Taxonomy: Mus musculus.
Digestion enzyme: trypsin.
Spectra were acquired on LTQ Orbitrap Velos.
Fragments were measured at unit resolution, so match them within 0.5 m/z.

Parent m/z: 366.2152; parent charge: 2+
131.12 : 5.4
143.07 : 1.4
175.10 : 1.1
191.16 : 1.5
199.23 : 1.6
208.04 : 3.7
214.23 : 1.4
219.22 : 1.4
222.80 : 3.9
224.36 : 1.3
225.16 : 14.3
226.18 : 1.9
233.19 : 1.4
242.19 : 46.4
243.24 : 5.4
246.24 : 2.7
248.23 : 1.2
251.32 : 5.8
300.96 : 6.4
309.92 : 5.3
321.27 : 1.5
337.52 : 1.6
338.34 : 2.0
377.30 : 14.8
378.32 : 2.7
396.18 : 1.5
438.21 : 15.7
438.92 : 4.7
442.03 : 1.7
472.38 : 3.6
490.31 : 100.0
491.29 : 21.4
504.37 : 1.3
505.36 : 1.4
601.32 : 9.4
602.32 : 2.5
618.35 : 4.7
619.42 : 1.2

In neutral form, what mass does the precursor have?
Computed: 730.416 Da. Method: (m/z − 1.00728) × 2.

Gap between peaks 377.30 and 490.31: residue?
Peak-to-peak difference 113.01; matches leucine or isoleucine (L/I), residue mass 113.08.

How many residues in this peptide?
It contains 7 residues.

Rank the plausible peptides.
AAVLMAR
Probability: 0.98

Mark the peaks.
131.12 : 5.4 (?)
143.07 : 1.4 (?)
175.10 : 1.1 (?)
191.16 : 1.5 (?)
199.23 : 1.6 (?)
208.04 : 3.7 (?)
214.23 : 1.4 (?)
219.22 : 1.4 (?)
222.80 : 3.9 (?)
224.36 : 1.3 (?)
225.16 : 14.3 (b3-NH3)
226.18 : 1.9 (?)
233.19 : 1.4 (?)
242.19 : 46.4 (b3)
243.24 : 5.4 (?)
246.24 : 2.7 (y2)
248.23 : 1.2 (?)
251.32 : 5.8 (?)
300.96 : 6.4 (?)
309.92 : 5.3 (?)
321.27 : 1.5 (?)
337.52 : 1.6 (?)
338.34 : 2.0 (?)
377.30 : 14.8 (y3)
378.32 : 2.7 (y3 isotope)
396.18 : 1.5 (?)
438.21 : 15.7 (?)
438.92 : 4.7 (?)
442.03 : 1.7 (?)
472.38 : 3.6 (y4-H2O)
490.31 : 100.0 (y4)
491.29 : 21.4 (y4 isotope)
504.37 : 1.3 (?)
505.36 : 1.4 (?)
601.32 : 9.4 (?)
602.32 : 2.5 (?)
618.35 : 4.7 (?)
619.42 : 1.2 (?)

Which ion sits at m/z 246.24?
Peak at m/z 246.24, assigned y2: the last 2 residues (AR), charge 1+.